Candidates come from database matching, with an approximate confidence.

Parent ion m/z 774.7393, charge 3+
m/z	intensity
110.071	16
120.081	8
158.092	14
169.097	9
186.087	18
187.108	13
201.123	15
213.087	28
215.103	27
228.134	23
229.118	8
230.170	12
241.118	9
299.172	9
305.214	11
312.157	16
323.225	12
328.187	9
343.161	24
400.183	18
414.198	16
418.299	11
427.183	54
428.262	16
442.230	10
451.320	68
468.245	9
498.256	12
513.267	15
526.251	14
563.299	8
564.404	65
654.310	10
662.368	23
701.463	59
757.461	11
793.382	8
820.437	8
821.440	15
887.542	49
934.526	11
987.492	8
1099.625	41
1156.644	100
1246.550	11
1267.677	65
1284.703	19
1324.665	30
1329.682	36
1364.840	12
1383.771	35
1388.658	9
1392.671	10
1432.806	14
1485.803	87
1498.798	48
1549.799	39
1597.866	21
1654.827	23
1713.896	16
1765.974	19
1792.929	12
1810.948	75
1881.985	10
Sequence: VDINAPDVDVQGPDWHLK(tmtpro)
Probability: 99%
Calculated mass: 2321.1977 Da; Precursor error: -0.7 ppm; Explained intensity: 63%; Backbone bonds with an ion: 14 of 17; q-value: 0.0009; Observed mass: 2321.196 Da; Order not shown by the fragments: V1-D2, P6-D7, P13-D14
Peak annotations: 110.071: Imm-H, 158.092: int(NA-28), 169.097: int(AP), 186.087: int(NA), 187.108: a2, 201.123: int(DI-28), 213.087: int(PD), 215.103: b2, 228.134: int(IN), 229.118: int(DI), 299.172: int(INA), 305.214: cleaved tag, 312.157: int(PDV), 328.187: b3, 343.161: int(DIN), 400.183: int(DVQG), 414.198: int(DINA), 427.183: int(PDVD), 442.230: b4, 451.320: y1, 513.267: b5, 526.251: int(PDVDV), 564.404: y2, 654.310: int(PDVDVQ), 701.463: y3, 887.542: y4, 1099.625: y6, 1156.644: y7, 1267.677: y8-17, 1284.703: y8, 1383.771: y9, 1498.798: y10, 1597.866: y11, 1792.929: y13-17

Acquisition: The sample originates from Rattus norvegicus. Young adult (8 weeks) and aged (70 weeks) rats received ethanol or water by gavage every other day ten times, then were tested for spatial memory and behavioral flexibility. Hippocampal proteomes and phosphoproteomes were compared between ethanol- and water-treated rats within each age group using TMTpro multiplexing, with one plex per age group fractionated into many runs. Sample conditions: material: hippocampus; time: young adult (8 weeks old at start); tmt mix: ethanol gavage and water gavage rats; fraction: 15. Proteins were cut into peptides with trypsin. Acquisition instrument: Q Exactive HF.